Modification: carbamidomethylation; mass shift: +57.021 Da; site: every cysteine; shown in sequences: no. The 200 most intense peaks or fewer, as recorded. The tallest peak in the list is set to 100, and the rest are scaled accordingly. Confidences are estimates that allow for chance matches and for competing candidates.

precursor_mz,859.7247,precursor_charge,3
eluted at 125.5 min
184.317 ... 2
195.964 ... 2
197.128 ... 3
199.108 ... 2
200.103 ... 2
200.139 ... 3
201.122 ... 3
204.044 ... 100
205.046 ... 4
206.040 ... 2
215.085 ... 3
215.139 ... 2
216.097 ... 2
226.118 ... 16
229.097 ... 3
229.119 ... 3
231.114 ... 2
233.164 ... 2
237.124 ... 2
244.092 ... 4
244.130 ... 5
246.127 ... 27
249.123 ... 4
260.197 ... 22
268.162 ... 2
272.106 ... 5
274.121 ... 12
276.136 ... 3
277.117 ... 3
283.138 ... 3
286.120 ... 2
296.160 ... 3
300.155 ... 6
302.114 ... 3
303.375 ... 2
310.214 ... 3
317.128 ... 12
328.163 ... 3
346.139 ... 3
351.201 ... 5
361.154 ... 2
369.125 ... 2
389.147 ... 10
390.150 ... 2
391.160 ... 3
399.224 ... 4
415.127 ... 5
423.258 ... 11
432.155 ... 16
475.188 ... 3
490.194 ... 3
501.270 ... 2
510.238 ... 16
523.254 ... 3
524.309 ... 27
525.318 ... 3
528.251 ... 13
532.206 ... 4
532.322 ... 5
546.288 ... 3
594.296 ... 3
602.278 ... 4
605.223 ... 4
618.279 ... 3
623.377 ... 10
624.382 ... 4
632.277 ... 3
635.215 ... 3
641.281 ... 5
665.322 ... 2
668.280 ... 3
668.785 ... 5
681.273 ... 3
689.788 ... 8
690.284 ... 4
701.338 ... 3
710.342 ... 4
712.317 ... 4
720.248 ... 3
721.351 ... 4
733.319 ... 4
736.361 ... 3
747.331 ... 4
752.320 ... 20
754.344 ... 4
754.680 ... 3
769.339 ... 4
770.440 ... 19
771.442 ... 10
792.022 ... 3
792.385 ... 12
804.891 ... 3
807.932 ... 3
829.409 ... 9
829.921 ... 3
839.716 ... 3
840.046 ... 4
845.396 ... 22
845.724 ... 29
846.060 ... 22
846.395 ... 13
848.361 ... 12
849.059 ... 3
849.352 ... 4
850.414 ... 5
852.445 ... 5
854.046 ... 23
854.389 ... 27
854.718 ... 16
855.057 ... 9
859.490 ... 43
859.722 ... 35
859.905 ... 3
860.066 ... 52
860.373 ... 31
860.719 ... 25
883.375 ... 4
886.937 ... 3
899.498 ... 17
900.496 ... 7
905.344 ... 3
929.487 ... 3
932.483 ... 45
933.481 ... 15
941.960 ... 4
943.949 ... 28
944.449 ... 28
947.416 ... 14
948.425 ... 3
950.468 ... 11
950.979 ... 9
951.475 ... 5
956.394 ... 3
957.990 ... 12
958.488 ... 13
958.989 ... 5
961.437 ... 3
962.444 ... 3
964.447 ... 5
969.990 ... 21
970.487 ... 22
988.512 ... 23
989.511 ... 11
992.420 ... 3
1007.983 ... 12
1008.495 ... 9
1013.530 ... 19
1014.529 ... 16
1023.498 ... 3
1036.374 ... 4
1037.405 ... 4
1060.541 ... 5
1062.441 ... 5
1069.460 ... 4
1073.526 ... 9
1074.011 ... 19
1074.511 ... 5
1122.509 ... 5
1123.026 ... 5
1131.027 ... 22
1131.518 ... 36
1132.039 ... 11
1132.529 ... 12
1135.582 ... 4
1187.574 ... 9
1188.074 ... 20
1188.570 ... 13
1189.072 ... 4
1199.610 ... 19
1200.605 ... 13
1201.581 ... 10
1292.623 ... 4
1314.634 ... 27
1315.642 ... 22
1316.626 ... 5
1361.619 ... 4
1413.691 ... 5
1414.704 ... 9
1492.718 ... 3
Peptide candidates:
1. [Carbamyl]-CIDMDKDDKVDWNEFVTYLK, probability 90%
Monoisotopic mass: 2576.1563 Da; Explained intensity: 37%; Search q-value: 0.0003; Taxon: Nematostella vectensis
Assignments: 201.12 is VT internal, 204.04 is b1, 205.05 is b1 isotope, 216.10 is NE-CO internal, 229.12 is ID internal, 244.09 is NE internal, 244.13 is DK internal, 249.12 is EF-CO internal, 260.20 is y2, 274.12 is DW-CO internal, 277.12 is EF internal, 302.11 is DW internal, 317.13 is b2, 391.16 is NEF internal, 423.26 is y3, 432.16 is b3, 475.19 is IDMD internal, 490.19 is DMDK internal, 524.31 is y4, 623.38 is y5, 624.38 is y5 isotope, 632.28 is b10^2, 681.27 is b11-NH3^2, 689.79 is b11^2, 690.28 is b11^2 isotope, 770.44 is y6, 771.44 is y6 isotope, 854.05 is p-NH3^3, 859.72 is p^3, 899.50 is y7, 900.50 is y7 isotope, 941.96 is y15-NH3^2, 950.47 is y15^2, 1007.98 is y16^2, 1013.53 is y8, 1014.53 is y8 isotope, 1036.37 is b8, 1069.46 is b17-NH3^2, 1073.53 is y17^2, 1122.51 is y18-NH3^2, 1131.03 is y18^2, 1187.57 is y19^2, 1188.07 is y19^2 isotope, 1188.57 is y19^2 2nd isotope, 1189.07 is y19^2 3rd isotope, 1199.61 is y9, 1200.61 is y9 isotope, 1314.63 is y10, 1315.64 is y10 isotope, 1413.69 is y11

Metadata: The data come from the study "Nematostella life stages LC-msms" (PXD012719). The origin of the sample is Nematostella vectensis. Enzyme used for proteolysis: trypsin. The peptide ions were fragmented by HCD; the mass spectrometer was Q Exactive.